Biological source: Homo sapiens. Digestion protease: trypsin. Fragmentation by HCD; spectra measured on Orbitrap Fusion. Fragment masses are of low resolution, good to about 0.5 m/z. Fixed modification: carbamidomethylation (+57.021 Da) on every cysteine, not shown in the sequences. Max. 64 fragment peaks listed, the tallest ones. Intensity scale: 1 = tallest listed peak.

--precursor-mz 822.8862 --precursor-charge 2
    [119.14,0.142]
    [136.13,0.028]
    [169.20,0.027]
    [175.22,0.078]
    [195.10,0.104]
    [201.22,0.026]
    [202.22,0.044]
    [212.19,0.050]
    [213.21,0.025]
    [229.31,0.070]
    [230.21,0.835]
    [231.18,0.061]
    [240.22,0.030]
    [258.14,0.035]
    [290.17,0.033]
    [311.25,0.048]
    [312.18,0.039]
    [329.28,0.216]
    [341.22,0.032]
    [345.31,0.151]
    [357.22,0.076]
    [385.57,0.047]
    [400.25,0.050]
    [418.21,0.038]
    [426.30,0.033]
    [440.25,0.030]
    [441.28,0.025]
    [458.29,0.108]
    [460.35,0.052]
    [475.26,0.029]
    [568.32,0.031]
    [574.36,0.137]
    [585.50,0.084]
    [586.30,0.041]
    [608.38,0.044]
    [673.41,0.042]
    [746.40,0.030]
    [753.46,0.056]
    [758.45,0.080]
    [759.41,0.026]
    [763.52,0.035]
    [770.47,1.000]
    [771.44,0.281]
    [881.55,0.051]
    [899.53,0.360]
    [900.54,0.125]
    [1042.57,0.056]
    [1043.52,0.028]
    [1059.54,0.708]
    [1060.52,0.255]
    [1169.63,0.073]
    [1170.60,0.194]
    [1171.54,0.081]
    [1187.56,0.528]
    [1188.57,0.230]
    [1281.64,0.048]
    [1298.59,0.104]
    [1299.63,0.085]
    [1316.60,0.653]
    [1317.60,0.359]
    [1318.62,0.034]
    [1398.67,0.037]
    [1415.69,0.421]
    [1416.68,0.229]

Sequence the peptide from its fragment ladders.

Precursor neutral mass is 1643.758 Da (m/z 822.8862, charge state 2+).

y-ion ladder, read starting at the C-terminus, from H2O plus a proton (19.018):
y1 175.22: +156.20 = R
y3 345.31: +170.09 = a gap that could be A + V, or G + L/I
y4 460.35: +115.04 = D
y5 574.36: +114.01 = N
y6 673.41: +99.05 = V
y7 770.47: +97.06 = P
y8 899.53: +129.06 = E
y9 1059.54: +160.01 = C(+57.02)
y10 1187.56: +128.02 = K/Q
y11 1316.60: +129.04 = E
y12 1415.69: +99.09 = V
Whole peptide (MH+) minus the last y ion: 229.08 = a gap that could be D + N, or K/Q + T

b ions, from the N-terminus, starting at a proton (1.007):
b2 230.21: +229.20 = a gap that could be D + N, or K/Q + T
b3 329.28: +99.07 = V
b4 458.29: +129.01 = E
b5 586.30: +128.01 = K/Q
b6 746.40: +160.10 = C(+57.02)

Partial sequence: [gap 229.20]VE(K/Q)CEPVND[gap 170.09]R.

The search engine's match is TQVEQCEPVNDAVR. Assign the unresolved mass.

TQ weighs 229.106, for the gap of 229.20.
AV weighs 170.106, for the gap of 170.09.
Its calculated mass is 1643.757 Da, and the precursor gives 1643.758.

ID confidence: 0.99
Peak labels:
ion	m/z
y7	770.47
b2	230.21
y9	1059.54
y11	1316.60
y10	1187.56
y12	1415.69
y8	899.53
y11 iso1	1317.60
y7 iso1	771.44
y9 iso1	1060.52
y10 iso1	1188.57
y12 iso1	1416.68
b3	329.28
y10-17	1170.60
y3	345.31
y5	574.36
y8 iso1	900.54
b4	458.29
y11-18	1298.59
y10-18^2	585.50
y10-17 iso1	1171.54
y1	175.22
y10-18	1169.63
y7-17	753.46
y9-17	1042.57
y4	460.35
y8-18	881.55
b2-18	212.19
b3-18	311.25
a2	202.22
y6	673.41
b5	586.30
y12-17	1398.67
b5-18	568.32
b4-18	440.25
b6	746.40